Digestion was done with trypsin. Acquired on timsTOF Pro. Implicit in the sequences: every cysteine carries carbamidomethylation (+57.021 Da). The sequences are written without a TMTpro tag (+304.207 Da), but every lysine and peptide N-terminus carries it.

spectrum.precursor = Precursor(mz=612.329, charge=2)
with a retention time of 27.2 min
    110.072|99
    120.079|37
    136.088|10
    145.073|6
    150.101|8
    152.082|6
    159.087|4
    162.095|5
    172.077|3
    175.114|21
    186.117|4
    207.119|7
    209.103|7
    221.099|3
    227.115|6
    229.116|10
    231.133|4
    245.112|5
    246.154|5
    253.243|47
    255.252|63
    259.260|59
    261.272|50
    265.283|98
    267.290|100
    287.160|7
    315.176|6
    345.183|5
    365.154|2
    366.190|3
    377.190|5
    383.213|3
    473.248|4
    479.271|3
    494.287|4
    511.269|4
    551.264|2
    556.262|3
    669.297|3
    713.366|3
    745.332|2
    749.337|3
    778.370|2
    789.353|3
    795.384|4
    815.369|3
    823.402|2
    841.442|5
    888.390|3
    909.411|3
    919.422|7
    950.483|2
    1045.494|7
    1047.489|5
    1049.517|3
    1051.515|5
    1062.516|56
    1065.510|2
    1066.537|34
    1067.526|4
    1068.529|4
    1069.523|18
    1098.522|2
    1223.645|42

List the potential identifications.
SSFSQHAR, probability 98%

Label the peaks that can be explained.
110.072 = immonium H, 120.079 = immonium F, 175.114 = y_1, 246.154 = y_2, 841.442 = b_5, 511.269 = y_4, 479.271 = b_2, 366.190 = y_3-NH3, 383.213 = y_3, 1049.517 = b_7, 713.366 = b_4, 815.369 = y_7-NH3

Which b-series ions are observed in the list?
b2, b4, b5 and b7.

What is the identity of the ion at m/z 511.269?
The m/z 511.269 peak is y_4, meaning the last 4 residues (QHAR), charge 1+.

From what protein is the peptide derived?
Prelamin-A/C (Lmna, A0A9J7J7R1), residues 478 to 485 (not unique: other genes encoding it, 1).